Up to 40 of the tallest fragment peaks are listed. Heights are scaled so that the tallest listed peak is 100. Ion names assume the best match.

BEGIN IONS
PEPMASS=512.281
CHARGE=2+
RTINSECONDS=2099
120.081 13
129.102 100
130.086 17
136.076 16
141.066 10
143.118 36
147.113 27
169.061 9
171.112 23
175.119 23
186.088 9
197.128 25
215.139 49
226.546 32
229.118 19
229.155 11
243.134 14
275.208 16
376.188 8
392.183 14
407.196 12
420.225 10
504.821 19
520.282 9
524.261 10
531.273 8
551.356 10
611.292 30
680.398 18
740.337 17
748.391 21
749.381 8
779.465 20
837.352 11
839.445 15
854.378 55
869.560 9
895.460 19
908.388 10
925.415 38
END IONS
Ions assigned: 147.113 = y1 +K, 407.196 = y3 +ME, 520.282 = y4 +I, 748.391 = y6 +VE, 895.460 = y7 +F, 129.102 = y1-18, 130.086 = y1-17, 120.081 = imm(F)
Peptide: KFVEIMEK
Reliability: probable, 90%
Close rivals: n/a
Mods: none; Chemical formula: C47H78N10O13S; Calculated mass: 1022.5471 Da; Backbone bonds with an ion: 5 of 7; Precursor neutral mass: 1022.547 Da; Termini: one end was not made by the enzyme

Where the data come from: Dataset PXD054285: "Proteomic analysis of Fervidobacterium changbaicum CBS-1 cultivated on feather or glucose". The biological source of the sample is Fervidobacterium changbaicum. Comparative shotgun proteomics of the thermophilic bacterium Fervidobacterium changbaicum CBS-1 grown anaerobically on chicken feather or glucose as sole carbon source. Cellular proteome and exoproteome were analysed to find enzymes involved in feather keratin degradation. Sample details: strain: CBS-1; genome: CP026721. The enzyme used for digestion was trypsin. For these measurements the instrument was Orbitrap Exploris 480.